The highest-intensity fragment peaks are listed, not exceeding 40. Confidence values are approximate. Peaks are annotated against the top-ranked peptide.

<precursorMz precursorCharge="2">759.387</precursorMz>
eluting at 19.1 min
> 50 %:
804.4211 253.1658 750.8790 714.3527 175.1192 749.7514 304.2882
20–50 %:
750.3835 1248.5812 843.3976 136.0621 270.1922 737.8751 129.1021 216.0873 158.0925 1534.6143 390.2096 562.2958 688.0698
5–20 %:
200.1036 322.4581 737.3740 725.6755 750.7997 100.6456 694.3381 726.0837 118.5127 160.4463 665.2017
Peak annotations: 175.1192 y1, 390.2096 y3, 562.2958 y5, 804.4211 y7, 1248.5812 y11, 270.1922 b2, 714.3527 b6, 843.3976 b7, 158.0925 y1-NH3, 694.3381 y12-NH3^2+, 253.1658 b2-NH3, 750.3835 p-H2O^2+, 750.8790 p-NH3^2+, 200.1036 internal AQ
Best match: LRSQNDELTAQSR - firm, 99%
Modifications: none; Elemental formula: C60H104N22O24; Matched intensity: 61%; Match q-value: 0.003; From protein: Uncharacterized protein (BOX15_Mlig010720g2, A0A267EM05); Position in protein: 202-214; Precursor neutral mass: 1516.759 Da

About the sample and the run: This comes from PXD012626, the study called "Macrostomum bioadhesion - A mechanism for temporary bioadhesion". Species sampled: Macrostomum lignano. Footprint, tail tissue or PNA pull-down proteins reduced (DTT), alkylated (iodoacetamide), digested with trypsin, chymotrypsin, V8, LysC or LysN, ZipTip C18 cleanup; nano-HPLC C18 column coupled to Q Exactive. Conditions of this sample: strain: DV1. Protease: trypsin. For these measurements the instrument was Q Exactive and fragmentation was done by HCD.